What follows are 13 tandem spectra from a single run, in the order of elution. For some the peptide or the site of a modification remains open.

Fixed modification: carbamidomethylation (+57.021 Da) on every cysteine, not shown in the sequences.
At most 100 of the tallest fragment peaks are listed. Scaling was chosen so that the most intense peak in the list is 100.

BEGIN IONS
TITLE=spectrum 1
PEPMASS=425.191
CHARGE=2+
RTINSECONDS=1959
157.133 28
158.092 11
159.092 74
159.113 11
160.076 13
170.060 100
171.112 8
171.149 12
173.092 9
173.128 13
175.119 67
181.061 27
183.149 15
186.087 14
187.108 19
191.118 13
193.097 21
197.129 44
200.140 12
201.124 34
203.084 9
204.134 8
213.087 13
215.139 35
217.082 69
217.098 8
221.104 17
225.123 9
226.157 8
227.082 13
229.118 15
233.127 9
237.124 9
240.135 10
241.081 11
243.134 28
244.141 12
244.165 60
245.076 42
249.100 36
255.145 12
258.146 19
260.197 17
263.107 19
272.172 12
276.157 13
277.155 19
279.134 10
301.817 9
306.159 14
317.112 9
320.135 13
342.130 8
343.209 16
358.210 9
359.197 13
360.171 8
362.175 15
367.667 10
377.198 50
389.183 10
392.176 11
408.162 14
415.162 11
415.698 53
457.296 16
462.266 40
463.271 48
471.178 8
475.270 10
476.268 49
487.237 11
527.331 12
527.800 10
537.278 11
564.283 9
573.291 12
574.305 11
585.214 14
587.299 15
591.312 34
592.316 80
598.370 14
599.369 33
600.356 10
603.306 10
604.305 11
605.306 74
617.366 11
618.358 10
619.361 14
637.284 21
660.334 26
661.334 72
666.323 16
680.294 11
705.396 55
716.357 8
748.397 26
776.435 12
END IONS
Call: DEEVAMR [0.99]
Peak labels:
m/z 175.12: y_1
m/z 306.16: y_2
m/z 377.20: y_3
m/z 476.27: y_4
m/z 605.31: y_5
m/z 245.08: b_2
m/z 158.09: y_1-NH3
m/z 360.17: y_3-NH3
m/z 587.30: y_5-H2O
m/z 217.08: a_2

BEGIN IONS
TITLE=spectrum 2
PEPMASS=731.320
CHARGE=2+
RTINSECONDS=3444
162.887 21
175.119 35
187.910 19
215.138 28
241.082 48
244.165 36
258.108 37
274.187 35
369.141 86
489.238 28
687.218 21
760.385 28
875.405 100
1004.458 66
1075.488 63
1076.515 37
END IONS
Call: EEQAEDEDIEVR [0.99]
Peak labels:
m/z 175.12: y_1
m/z 274.19: y_2
m/z 760.39: y_6
m/z 875.41: y_7
m/z 1004.46: y_8
m/z 1075.49: y_9
m/z 241.08: b_2-H2O
m/z 369.14: b_3-H2O
m/z 258.11: internal-EQ

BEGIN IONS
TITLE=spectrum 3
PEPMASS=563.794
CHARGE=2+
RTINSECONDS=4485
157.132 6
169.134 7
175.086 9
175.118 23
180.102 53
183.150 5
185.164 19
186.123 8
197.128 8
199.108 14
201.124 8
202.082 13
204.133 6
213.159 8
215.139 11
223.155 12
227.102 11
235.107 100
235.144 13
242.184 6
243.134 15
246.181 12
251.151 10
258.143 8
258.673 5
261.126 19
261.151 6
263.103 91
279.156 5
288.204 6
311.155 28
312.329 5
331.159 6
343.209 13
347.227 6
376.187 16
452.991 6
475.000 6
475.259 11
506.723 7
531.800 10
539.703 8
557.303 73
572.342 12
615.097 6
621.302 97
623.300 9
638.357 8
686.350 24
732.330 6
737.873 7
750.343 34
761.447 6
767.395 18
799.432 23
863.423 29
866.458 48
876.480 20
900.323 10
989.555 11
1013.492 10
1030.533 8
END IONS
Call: LM[Oxidation]VEQYTVK [0.90]
Peak labels:
m/z 246.18: y_2
m/z 347.23: y_3
m/z 767.40: y_6
m/z 866.46: y_7
m/z 1013.49: y_8
m/z 261.13: b_2
m/z 197.13: b_2-CH4SO

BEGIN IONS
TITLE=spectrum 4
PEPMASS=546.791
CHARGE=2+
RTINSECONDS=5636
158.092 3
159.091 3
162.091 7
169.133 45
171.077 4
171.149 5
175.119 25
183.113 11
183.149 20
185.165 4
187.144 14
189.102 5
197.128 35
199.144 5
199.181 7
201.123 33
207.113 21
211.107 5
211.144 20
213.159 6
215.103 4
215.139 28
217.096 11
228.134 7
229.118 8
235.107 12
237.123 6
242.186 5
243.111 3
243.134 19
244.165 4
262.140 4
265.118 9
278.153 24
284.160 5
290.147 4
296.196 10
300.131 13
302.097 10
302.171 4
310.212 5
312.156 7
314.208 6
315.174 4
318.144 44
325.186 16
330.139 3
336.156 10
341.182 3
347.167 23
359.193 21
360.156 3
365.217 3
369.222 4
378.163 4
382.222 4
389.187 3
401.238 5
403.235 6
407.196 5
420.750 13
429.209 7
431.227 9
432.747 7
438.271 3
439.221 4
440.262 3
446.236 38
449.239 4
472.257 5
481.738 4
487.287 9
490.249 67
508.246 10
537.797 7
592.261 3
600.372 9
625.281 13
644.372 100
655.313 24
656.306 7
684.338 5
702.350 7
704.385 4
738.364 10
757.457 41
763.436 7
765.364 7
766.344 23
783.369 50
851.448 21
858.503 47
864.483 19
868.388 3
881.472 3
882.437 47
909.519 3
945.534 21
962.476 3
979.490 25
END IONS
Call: LPVQFTEMK [0.99]
Peak labels:
m/z 278.15: y_2
m/z 407.20: y_3
m/z 508.25: y_4
m/z 655.31: y_5
m/z 783.37: y_6
m/z 882.44: y_7
m/z 979.49: y_8
m/z 490.25: y_8(2+)
m/z 211.14: b_2
m/z 310.21: b_3
m/z 438.27: b_4
m/z 389.19: y_3-H2O
m/z 765.36: y_6-H2O
m/z 766.34: y_6-NH3
m/z 481.74: y_8-NH3(2+)
m/z 183.15: a_2
m/z 325.19: internal-PVQ
m/z 360.16: internal-FTE-H2O
m/z 378.16: internal-FTE
m/z 472.26: internal-PVQF
m/z 702.35: internal-PVQFTE

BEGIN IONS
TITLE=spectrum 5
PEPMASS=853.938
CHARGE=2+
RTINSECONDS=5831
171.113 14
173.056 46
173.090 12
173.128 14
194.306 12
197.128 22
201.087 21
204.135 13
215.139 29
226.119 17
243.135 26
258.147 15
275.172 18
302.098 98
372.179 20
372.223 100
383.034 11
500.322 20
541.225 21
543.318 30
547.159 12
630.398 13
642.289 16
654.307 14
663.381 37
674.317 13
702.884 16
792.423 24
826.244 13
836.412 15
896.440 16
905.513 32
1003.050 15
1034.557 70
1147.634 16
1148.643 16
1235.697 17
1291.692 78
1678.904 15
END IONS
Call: GDELGSIELEYKPQK as its M+1 isotope [0.99]
Peak labels:
m/z 275.17: y_2
m/z 372.22: y_3
m/z 500.32: y_4
m/z 663.38: y_5
m/z 792.42: y_6
m/z 905.51: y_7
m/z 1034.56: y_8
m/z 1147.63: y_9
m/z 1291.69: y_11
m/z 702.88: y_12(2+)
m/z 173.06: b_2
m/z 302.10: b_3
m/z 258.15: y_2-NH3
m/z 541.23: b_6-H2O
m/z 654.31: b_7-H2O
m/z 896.44: b_9-H2O
m/z 171.11: internal-LG
m/z 215.14: internal-EL-CO
m/z 226.12: internal-PQ
m/z 243.14: internal-EL
m/z 372.18: internal-ELE
m/z 1148.64: y_9+i

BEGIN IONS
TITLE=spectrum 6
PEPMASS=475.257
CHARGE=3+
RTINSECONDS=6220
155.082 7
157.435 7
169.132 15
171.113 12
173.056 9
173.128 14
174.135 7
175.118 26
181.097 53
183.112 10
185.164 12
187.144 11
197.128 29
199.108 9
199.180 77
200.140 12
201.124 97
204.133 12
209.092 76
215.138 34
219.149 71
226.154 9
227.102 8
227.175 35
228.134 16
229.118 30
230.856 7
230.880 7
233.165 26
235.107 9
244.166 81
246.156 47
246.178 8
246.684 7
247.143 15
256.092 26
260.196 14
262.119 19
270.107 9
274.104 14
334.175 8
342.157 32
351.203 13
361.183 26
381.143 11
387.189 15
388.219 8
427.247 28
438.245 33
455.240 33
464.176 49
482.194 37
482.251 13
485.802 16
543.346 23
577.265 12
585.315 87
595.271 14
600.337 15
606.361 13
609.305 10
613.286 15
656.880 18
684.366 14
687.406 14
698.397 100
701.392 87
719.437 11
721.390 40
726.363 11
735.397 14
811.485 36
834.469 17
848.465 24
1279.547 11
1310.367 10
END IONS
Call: EPGDTLILFGHPK [0.99]
Peak labels:
m/z 244.17: y_2
m/z 438.25: y_4
m/z 585.32: y_5
m/z 698.40: y_6
m/z 811.49: y_7
m/z 227.10: b_2
m/z 613.29: b_6
m/z 726.36: b_7
m/z 226.15: y_2-H2O
m/z 209.09: b_2-H2O
m/z 381.14: b_4-H2O
m/z 595.27: b_6-H2O
m/z 199.11: a_2
m/z 256.09: internal-GDT-H2O
m/z 270.11: internal-PGD
m/z 274.10: internal-GDT
m/z 342.16: internal-FGH
m/z 387.19: internal-GDTL
m/z 455.24: internal-LFGH

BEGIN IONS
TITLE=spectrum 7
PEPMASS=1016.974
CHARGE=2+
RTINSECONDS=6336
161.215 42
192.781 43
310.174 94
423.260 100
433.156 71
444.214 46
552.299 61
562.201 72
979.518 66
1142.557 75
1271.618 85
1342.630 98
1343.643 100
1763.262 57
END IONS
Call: STEDEKAEYENALELYK as its M+1 isotope [0.99]
Peak labels:
m/z 310.17: y_2
m/z 423.26: y_3
m/z 552.30: y_4
m/z 979.52: y_8
m/z 1142.56: y_9
m/z 1271.62: y_10
m/z 1342.63: y_11
m/z 433.16: b_4
m/z 562.20: b_5
m/z 1343.64: y_11+i

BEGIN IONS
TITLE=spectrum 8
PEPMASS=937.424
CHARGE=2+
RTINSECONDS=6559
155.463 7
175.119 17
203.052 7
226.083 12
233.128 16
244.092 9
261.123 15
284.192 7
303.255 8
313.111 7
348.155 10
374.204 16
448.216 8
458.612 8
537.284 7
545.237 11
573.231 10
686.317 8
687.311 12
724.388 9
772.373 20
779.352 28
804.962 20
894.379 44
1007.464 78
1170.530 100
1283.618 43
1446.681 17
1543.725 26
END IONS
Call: ENSPYLYLDTETTGDR [0.99]
Peak labels:
m/z 175.12: y_1
m/z 448.22: y_4
m/z 779.35: y_7
m/z 894.38: y_8
m/z 1007.46: y_9
m/z 1170.53: y_10
m/z 1283.62: y_11
m/z 1446.68: y_12
m/z 1543.73: y_13
m/z 772.37: y_13(2+)
m/z 244.09: b_2
m/z 226.08: b_2-H2O
m/z 313.11: b_3-H2O
m/z 573.23: b_5-H2O
m/z 686.32: b_6-H2O
m/z 233.13: internal-PY-CO
m/z 261.12: internal-PY
m/z 348.16: internal-SPY

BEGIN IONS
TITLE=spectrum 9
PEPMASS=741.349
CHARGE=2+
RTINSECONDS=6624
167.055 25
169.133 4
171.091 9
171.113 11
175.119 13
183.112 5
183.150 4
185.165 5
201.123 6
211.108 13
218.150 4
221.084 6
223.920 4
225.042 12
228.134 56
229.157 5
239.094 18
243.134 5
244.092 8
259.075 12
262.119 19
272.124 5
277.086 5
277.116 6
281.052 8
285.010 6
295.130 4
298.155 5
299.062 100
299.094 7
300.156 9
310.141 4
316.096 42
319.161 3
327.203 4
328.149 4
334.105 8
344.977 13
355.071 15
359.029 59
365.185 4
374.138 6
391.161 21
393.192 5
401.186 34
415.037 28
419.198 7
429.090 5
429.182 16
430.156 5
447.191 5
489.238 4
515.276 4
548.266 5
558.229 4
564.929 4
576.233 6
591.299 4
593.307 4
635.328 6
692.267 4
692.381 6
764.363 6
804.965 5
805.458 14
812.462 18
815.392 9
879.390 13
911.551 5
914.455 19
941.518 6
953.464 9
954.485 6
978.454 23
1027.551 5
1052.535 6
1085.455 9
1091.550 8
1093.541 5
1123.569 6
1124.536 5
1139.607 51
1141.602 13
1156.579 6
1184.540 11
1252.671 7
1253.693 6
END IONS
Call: FNEIVDEEIAM[Oxidation]R [0.90]
Peak labels:
m/z 175.12: y_1
m/z 393.19: y_3
m/z 635.33: y_5
m/z 764.36: y_6
m/z 879.39: y_7
m/z 978.45: y_8
m/z 1091.55: y_9
m/z 262.12: b_2
m/z 391.16: b_3
m/z 815.39: y_7-CH4SO
m/z 914.46: y_8-CH4SO
m/z 374.14: b_3-NH3

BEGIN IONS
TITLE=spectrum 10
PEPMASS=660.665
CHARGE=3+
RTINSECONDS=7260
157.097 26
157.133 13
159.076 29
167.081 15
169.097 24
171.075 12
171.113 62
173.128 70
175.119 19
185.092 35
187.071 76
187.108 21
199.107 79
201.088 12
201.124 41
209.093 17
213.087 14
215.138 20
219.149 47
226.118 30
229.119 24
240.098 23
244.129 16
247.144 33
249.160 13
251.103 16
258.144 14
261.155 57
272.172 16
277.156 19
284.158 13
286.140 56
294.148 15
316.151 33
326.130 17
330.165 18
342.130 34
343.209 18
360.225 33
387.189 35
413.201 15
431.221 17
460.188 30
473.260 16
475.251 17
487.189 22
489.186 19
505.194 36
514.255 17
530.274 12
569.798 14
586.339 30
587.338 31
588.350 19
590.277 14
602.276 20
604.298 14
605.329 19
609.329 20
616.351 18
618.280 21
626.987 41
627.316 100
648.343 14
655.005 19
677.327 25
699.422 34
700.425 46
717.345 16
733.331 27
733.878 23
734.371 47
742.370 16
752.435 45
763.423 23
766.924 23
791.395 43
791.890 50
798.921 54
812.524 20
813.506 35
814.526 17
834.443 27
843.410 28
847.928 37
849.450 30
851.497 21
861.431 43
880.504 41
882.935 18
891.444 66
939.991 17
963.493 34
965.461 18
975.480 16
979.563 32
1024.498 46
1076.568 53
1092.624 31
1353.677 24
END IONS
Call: TPSLDLTDIYKEEDVNK [0.99]
Peak labels:
m/z 261.16: y_2
m/z 360.23: y_3
m/z 475.25: y_4
m/z 604.30: y_5
m/z 733.33: y_6
m/z 861.43: y_7
m/z 431.22: y_7(2+)
m/z 1024.50: y_8
m/z 1353.68: y_11
m/z 677.33: y_11(2+)
m/z 733.88: y_12(2+)
m/z 791.40: y_13(2+)
m/z 847.93: y_14(2+)
m/z 891.44: y_15(2+)
m/z 626.99: y_16(3+)
m/z 199.11: b_2
m/z 286.14: b_3
m/z 514.26: b_5
m/z 843.41: b_8
m/z 244.13: y_2-NH3
m/z 882.94: y_15-NH3(2+)
m/z 609.33: b_6-H2O
m/z 171.11: a_2
m/z 258.14: a_3
m/z 316.15: internal-SLD
m/z 330.17: internal-DLT
m/z 387.19: internal-KEE
m/z 413.20: internal-PSLD
m/z 791.89: y_13(2+)+i

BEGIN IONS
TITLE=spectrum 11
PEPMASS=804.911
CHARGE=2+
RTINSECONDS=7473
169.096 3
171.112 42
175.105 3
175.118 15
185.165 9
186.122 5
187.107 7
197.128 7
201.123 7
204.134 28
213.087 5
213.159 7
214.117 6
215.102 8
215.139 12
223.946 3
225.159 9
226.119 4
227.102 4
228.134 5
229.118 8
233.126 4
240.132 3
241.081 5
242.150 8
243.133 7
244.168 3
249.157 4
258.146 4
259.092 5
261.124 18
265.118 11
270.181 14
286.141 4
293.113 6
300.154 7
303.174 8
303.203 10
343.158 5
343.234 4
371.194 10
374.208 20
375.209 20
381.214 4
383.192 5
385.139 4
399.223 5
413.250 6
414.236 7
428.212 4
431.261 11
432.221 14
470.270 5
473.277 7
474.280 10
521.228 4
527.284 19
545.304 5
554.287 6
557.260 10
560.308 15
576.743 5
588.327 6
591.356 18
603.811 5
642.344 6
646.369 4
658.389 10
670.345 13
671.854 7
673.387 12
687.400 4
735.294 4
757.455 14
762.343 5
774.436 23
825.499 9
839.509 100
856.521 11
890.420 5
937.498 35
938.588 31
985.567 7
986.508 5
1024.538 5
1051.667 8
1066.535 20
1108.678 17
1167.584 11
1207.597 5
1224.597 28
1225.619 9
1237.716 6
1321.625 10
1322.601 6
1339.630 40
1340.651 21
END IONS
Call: GLVDGTEYTLEQVGK [0.99]
Peak labels:
m/z 204.13: y_2
m/z 303.20: y_3
m/z 431.26: y_4
m/z 560.31: y_5
m/z 673.39: y_6
m/z 774.44: y_7
m/z 937.50: y_8
m/z 1066.54: y_9
m/z 1167.58: y_10
m/z 1224.60: y_11
m/z 1339.63: y_12
m/z 171.11: b_2
m/z 270.18: b_3
m/z 186.12: y_2-H2O
m/z 187.11: y_2-NH3
m/z 413.25: y_4-H2O
m/z 414.24: y_4-NH3
m/z 1321.63: y_12-H2O
m/z 1322.60: y_12-NH3
m/z 371.19: internal-LEQ

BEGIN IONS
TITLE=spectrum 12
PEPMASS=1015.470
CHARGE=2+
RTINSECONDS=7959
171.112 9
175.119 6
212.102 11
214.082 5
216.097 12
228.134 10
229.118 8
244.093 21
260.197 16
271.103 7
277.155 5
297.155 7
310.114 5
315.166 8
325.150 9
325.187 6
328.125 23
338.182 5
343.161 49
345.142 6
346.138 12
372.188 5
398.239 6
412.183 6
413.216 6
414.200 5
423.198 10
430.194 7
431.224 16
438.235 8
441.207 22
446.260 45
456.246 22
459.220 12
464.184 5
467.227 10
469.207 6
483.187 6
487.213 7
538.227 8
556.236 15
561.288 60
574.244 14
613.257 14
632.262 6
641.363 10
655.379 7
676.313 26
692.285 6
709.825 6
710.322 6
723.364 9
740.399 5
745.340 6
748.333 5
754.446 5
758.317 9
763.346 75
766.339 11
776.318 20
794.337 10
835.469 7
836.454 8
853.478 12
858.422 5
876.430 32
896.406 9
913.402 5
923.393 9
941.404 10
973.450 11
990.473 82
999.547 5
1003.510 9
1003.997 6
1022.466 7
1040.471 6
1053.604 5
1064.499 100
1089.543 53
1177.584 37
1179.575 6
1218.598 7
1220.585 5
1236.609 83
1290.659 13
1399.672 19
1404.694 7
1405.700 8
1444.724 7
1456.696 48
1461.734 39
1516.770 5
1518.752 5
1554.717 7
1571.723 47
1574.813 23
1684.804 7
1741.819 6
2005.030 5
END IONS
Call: SGSGGLDGYFVNLSDN[Deamidated]GELK [0.99]
Peak labels:
m/z 260.20: y_2
m/z 446.26: y_4
m/z 561.29: y_5
m/z 676.31: y_6
m/z 763.35: y_7
m/z 876.43: y_8
m/z 990.47: y_9
m/z 1089.54: y_10
m/z 1236.61: y_11
m/z 1399.67: y_12
m/z 1456.70: y_13
m/z 1571.72: y_14
m/z 1684.80: y_15
m/z 1741.82: y_16
m/z 346.14: b_5
m/z 459.22: b_6
m/z 574.24: b_7
m/z 794.34: b_9
m/z 941.40: b_10
m/z 1040.47: b_11
m/z 745.34: y_7-H2O
m/z 858.42: y_8-H2O
m/z 973.45: y_9-NH3
m/z 1218.60: y_11-H2O
m/z 214.08: b_3-H2O
m/z 271.10: b_4-H2O
m/z 328.13: b_5-H2O
m/z 441.21: b_6-H2O
m/z 556.24: b_7-H2O
m/z 613.26: b_8-H2O
m/z 776.32: b_9-H2O
m/z 923.39: b_10-H2O
m/z 1022.47: b_11-H2O
m/z 431.22: a_6
m/z 766.34: a_9
m/z 913.40: a_10
m/z 171.11: internal-GL
m/z 228.13: internal-NL
m/z 229.12: internal-LD
m/z 297.16: internal-NLS-H2O
m/z 315.17: internal-NLS
m/z 343.16: internal-GGLD
m/z 430.19: internal-NLSD
m/z 467.23: internal-GYFV
m/z 483.19: internal-DGYF

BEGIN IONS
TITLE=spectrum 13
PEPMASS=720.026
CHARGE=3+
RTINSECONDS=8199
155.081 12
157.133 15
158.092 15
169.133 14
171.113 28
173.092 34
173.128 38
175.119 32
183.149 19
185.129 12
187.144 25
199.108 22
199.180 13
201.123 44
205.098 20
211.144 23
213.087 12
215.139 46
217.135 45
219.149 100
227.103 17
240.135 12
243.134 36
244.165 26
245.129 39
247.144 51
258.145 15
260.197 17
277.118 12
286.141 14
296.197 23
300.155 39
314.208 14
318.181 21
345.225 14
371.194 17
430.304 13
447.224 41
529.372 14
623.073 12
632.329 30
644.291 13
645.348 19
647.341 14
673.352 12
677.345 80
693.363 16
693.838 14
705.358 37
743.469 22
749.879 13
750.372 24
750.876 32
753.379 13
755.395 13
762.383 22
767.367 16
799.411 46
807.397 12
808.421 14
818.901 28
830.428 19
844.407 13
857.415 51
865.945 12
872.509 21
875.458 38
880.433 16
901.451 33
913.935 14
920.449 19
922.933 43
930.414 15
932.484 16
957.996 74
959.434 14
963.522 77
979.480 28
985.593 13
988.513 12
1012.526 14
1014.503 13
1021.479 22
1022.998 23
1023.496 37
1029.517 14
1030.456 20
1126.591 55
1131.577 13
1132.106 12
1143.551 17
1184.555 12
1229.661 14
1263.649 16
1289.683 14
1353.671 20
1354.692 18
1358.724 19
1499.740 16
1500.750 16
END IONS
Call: ISIMTN[Deamidated]SFHYGTAIFEGIR [0.80]; alternatively anything else [0.20]
Peak labels:
m/z 175.12: y_1
m/z 345.23: y_3
m/z 963.52: y_9
m/z 1126.59: y_10
m/z 1263.65: y_11
m/z 632.33: y_11(2+)
m/z 857.42: y_15(2+)
m/z 922.93: y_16(2+)
m/z 979.48: y_17(2+)
m/z 1023.00: y_18(2+)
m/z 201.12: b_2
m/z 314.21: b_3
m/z 158.09: y_1-NH3
m/z 913.94: y_16-H2O(2+)
m/z 296.20: b_3-H2O
m/z 644.29: b_6-NH3
m/z 173.13: a_2
m/z 300.16: internal-EGI
m/z 447.22: internal-IFEG
m/z 1023.50: y_18(2+)+i

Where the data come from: Sample organism: Aquifex aeolicus. Cells lysed, total soluble and membrane proteins solubilised in 5% SDS, trypsin digested on S-Trap micro columns; nano-LC C18 (EASY-spray) on Q Exactive Plus, top-10 data-dependent acquisition, Proteome Discoverer/Sequest search. Experimental condition: strain: VF5; material: cells; medium: SME mineral medium with thiosulfate under H2/CO2; time: late exponential phase; extract: total protein extract (5% SDS), S-Trap digestion. The peptides result from digestion with trypsin. The method of fragmentation was HCD.